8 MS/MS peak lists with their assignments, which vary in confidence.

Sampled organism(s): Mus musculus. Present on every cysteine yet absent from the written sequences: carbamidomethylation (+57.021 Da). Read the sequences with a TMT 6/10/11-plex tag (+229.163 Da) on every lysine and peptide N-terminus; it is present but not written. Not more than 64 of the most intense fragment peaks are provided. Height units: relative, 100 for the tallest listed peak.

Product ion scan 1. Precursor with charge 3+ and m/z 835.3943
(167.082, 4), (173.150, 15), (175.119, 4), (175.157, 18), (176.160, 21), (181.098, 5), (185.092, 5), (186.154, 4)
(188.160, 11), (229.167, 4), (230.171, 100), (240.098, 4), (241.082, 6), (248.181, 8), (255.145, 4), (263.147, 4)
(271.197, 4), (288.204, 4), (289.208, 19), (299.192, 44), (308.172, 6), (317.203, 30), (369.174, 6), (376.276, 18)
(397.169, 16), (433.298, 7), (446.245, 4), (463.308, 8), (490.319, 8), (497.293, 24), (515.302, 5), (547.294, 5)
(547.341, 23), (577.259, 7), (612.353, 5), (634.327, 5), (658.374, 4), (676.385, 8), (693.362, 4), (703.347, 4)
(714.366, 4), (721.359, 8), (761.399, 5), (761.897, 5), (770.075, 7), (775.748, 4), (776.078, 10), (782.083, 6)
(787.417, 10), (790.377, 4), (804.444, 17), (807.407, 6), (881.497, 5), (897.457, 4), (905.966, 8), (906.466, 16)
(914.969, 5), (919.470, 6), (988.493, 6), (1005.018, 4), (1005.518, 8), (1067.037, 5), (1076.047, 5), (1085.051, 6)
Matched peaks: -
Match: no reliable match

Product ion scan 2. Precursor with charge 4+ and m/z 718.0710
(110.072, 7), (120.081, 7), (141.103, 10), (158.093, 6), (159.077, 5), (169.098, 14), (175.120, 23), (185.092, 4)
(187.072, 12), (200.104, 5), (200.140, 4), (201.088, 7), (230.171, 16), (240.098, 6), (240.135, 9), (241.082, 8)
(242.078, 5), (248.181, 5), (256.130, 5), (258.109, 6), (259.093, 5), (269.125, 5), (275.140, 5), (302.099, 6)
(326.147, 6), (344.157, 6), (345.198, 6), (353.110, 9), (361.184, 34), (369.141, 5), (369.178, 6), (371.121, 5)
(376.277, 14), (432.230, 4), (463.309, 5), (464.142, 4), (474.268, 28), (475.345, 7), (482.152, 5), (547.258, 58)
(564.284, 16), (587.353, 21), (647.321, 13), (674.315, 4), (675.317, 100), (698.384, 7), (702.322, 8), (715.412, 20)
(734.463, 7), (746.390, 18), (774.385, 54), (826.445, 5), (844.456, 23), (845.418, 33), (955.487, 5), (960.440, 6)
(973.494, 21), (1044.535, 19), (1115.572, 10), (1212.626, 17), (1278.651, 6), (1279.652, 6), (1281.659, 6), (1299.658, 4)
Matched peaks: 175.120 = y1 +R, 361.184 = y3 +GE, 474.268 = y4 +L, 587.353 = y5 +L, 715.412 = y6 +Q, 844.456 = y7 +E, 1044.535 = y9 +AE, 1115.572 = y10 +A, 1212.626 = y11 +P, 345.198 = b1 +D, 432.230 = b2 +S, 547.258 = b3 +D, 675.317 = b4 +Q, 774.385 = b5 +V, 845.418 = b6 +A, 158.093 = y1-17, 344.157 = y3-17, 698.384 = y6-17, 826.445 = y7-18, 647.321 = a4, 746.390 = a5, 141.103 = int. PA-28, 159.077 = int. GE-28, 169.098 = int. PA, 187.072 = int. GE, 200.104 = int. AQ, 201.088 = int. AE, 240.098 = int. EQ-18, 240.135 = int. PAA, 241.082 = int. EE-18, 258.109 = int. EQ, 259.093 = int. EE, 302.099 = int. DGE, 369.178 = int. PAAE, 230.171 = cleaved tag
Match: DSDQVAQSDGEES(+79.97)PAAEEQLLGER, 0.65 / DSDQVAQS(+79.97)DGEESPAAEEQLLGER, 0.30

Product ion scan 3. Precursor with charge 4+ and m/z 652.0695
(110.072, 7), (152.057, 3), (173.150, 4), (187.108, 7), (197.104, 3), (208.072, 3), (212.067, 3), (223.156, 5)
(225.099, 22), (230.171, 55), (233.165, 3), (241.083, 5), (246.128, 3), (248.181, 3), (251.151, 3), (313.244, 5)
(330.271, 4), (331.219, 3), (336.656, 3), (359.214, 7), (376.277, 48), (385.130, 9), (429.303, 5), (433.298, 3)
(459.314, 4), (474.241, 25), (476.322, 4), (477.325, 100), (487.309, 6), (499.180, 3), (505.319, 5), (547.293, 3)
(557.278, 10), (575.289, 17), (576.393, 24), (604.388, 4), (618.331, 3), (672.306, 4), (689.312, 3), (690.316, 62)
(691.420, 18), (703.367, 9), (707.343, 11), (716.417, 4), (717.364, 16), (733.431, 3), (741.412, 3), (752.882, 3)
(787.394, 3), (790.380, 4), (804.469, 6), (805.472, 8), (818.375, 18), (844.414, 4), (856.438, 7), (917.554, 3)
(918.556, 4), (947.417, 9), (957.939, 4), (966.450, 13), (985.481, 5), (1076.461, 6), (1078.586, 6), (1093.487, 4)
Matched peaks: 376.277 = y1 +K, 477.325 = y2 +T, 576.393 = y3 +V, 691.420 = y4 +D, 359.214 = b1 +E, 474.241 = b2 +D, 575.289 = b3 +T, 690.316 = b4 +D, 818.375 = b5 +Q, 947.417 = b6 +E, 1076.461 = b7 +E, 717.364 = b8^2+ +K, 752.882 = b9^2+ +A, 459.314 = y2-18, 716.417 = y9-98^2+, 557.278 = b3-18, 672.306 = b4-18, 787.394 = b10-98^2+, 844.414 = b11-98^2+, 966.450 = b13-98^2+, 331.219 = a1, 547.293 = a3, 790.380 = a5, 429.303 = int. KA, 487.309 = int. EK, 230.171 = cleaved tag
Match: EDTDQEEKAS(+79.97)NEDVTK, 0.99

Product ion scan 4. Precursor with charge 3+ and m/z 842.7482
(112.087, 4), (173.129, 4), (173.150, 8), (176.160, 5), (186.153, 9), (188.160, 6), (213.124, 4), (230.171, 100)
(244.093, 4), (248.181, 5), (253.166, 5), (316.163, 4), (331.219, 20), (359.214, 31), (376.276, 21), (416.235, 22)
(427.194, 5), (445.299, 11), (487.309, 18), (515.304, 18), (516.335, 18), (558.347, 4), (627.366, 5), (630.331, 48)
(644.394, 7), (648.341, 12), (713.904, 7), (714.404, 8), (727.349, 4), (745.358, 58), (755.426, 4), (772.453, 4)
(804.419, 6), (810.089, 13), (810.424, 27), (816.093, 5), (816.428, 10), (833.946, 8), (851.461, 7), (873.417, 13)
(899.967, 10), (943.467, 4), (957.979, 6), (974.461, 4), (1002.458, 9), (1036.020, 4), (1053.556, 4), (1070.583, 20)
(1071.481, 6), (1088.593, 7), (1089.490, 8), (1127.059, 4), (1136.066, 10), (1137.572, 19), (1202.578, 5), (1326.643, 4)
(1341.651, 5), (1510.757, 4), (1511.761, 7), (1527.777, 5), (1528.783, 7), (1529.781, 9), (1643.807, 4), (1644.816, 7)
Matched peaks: 376.276 = y1 +K, 359.214 = b1 +E, 416.235 = b2 +G, 515.304 = b3 +V, 630.331 = b4 +D, 745.358 = b5 +D, 873.417 = b6 +Q, 1002.458 = b7 +E, 1089.490 = b8 +S, 1202.578 = b9 +L, 445.299 = y2-98, 516.335 = y3-98, 644.394 = y4-98, 772.453 = y5-98, 1070.583 = y8-98, 713.904 = y11-98^2+, 899.967 = y14-98^2+, 727.349 = b5-18, 1341.651 = b10-17, 331.219 = a1, 487.309 = a3, 974.461 = a7, 810.089 = precursor-98^3+, 244.093 = int. DQ, 427.194 = int. PSNQ, 112.087 = immonium R-17, 230.171 = cleaved tag, 714.404 = y11-98^2+ isotope, 810.424 = precursor-98^3+ isotope
Match: EGVDDQESLRPSNQQAS(+79.97)K, 0.99

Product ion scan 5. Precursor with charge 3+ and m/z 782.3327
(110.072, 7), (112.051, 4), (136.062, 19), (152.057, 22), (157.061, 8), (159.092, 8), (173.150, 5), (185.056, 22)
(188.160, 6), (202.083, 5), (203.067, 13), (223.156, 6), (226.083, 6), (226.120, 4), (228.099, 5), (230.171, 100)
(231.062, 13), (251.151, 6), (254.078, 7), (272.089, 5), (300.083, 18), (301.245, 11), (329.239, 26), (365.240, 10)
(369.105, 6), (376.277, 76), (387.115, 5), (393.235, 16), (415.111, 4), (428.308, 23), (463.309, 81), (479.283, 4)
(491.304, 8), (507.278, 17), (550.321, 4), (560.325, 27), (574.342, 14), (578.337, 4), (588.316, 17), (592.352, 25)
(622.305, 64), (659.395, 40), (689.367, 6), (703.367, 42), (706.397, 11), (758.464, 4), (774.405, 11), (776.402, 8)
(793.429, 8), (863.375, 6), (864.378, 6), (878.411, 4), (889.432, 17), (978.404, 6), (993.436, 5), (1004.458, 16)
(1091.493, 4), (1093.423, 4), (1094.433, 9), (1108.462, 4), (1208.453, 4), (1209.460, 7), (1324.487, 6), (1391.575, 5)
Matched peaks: -
Match: no confident match

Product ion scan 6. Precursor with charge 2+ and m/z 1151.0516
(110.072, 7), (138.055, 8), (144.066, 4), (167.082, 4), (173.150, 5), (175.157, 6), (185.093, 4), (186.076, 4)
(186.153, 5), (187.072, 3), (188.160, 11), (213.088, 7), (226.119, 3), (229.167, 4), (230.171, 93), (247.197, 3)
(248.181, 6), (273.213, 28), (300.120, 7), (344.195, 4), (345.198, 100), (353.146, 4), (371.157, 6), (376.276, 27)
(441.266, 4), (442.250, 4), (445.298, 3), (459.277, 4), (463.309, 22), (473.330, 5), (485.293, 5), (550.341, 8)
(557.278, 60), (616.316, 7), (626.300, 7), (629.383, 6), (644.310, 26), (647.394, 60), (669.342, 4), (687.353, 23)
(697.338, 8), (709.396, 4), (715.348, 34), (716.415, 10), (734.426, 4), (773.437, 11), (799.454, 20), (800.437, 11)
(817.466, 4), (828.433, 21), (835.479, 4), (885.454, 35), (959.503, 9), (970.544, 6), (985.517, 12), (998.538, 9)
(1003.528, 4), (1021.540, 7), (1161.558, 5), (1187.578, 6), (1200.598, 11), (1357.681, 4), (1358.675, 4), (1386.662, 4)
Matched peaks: 376.276 = y1 +K, 463.309 = y2 +S, 550.341 = y3 +S, 647.394 = y4 +P, 345.198 = b1 +D, 442.250 = b2 +P, 557.278 = b3 +D, 644.310 = b4 +S, 715.348 = b5 +A, 828.433 = b6 +L, 885.454 = b7 +G, 998.538 = b8 +I, 1200.598 = b10 +SD, 1386.662 = b12 +GE, 445.298 = y2-18, 629.383 = y4-18, 716.415 = y5-98, 817.466 = y6-98, 1003.528 = y8-98, 626.300 = b4-18, 697.338 = b5-18, 616.316 = a4, 687.353 = a5, 800.437 = a6, 970.544 = a8, 1358.675 = a12, 167.082 = int. PS-18, 185.093 = int. PS, 187.072 = int. GE, 213.088 = int. PD, 300.120 = int. PDS, 371.157 = int. PDSA, 230.171 = cleaved tag
Match: DPDSALGISDGETS(+79.97)PSSK, 0.60 / DPDSALGISDGET(+79.97)SPSSK, 0.30 / DPDSALGIS(+79.97)DGETSPSSK, 0.10

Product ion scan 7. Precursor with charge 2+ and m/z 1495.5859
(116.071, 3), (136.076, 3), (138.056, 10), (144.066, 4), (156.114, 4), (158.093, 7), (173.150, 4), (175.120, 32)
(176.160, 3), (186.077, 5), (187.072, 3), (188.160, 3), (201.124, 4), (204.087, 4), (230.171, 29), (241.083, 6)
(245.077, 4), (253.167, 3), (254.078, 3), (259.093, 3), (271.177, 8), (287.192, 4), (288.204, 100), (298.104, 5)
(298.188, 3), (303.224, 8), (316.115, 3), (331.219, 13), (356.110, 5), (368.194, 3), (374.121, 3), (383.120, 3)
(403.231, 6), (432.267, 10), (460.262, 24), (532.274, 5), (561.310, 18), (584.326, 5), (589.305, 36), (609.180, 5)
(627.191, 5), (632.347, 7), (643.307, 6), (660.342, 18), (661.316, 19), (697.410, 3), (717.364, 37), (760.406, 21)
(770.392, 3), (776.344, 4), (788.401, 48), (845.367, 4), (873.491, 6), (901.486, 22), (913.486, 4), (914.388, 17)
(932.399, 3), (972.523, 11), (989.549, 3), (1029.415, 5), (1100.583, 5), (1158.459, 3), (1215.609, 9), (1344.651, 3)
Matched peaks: 175.120 = y1 +R, 288.204 = y2 +I, 403.231 = y3 +D, 532.274 = y4 +E, 661.316 = y5 +E, 776.344 = y6 +D, 331.219 = b1 +T, 460.262 = b2 +E, 589.305 = b3 +E, 660.342 = b4 +A, 717.364 = b5 +G, 788.401 = b6 +A, 901.486 = b7 +L, 972.523 = b8 +A, 1100.583 = b9 +Q, 1215.609 = b10 +D, 1344.651 = b11 +E, 158.093 = y1-17, 271.177 = y2-17, 643.307 = y5-18, 845.367 = y7-98, 932.399 = y8-98, 770.392 = b6-18, 303.224 = a1, 432.267 = a2, 561.310 = a3, 632.347 = a4, 760.406 = a6, 873.491 = a7, 241.083 = int. EE-18, 245.077 = int. DE, 259.093 = int. EE, 356.110 = int. EED-18, 374.121 = int. EED, 136.076 = immonium Y, 230.171 = cleaved tag
Match: TEEAGALAQDEY(+79.97)EEDSS(+79.97)DEEDIR, 0.65 / TEEAGALAQDEYEEDS(+79.97)S(+79.97)DEEDIR, 0.15 / TEEAGALAQDEY(+79.97)EEDS(+79.97)SDEEDIR, 0.15

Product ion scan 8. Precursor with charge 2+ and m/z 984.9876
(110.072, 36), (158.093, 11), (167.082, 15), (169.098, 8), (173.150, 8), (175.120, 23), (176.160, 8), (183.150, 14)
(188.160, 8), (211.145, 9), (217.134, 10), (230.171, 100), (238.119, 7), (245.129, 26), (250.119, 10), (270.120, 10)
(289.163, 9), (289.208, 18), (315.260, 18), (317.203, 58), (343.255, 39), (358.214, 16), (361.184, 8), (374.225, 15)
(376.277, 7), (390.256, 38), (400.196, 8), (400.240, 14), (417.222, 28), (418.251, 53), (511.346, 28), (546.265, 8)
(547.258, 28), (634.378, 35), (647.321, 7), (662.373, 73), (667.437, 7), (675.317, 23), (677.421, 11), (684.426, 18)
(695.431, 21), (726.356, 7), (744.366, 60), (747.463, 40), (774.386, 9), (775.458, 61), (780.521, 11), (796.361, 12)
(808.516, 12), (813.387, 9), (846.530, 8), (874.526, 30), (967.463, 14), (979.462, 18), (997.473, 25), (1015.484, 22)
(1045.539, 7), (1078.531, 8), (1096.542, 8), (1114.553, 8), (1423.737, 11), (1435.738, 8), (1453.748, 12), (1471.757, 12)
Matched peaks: 175.120 = y1 +R, 289.163 = y3 +GG, 417.222 = y4 +Q, 546.265 = y5 +E, 744.366 = y7 +PT, 317.203 = b1 +S, 418.251 = b2 +T, 662.373 = b4 +PF, 775.458 = b5 +I, 874.526 = b6 +V, 158.093 = y1-17, 400.196 = y4-17, 726.356 = y7-18, 813.387 = y8-98, 997.473 = y10-98, 1096.542 = y11-98, 1453.748 = y14-98, 400.240 = b2-18, 289.208 = a1, 390.256 = a2, 634.378 = a4, 747.463 = a5, 846.530 = a6, 217.134 = int. PF-28, 245.129 = int. PF, 358.214 = int. PFI, 230.171 = cleaved tag
Match: STPFIVPSS(+79.97)PTEQGGR, 0.95 / STPFIVPS(+79.97)SPTEQGGR, 0.05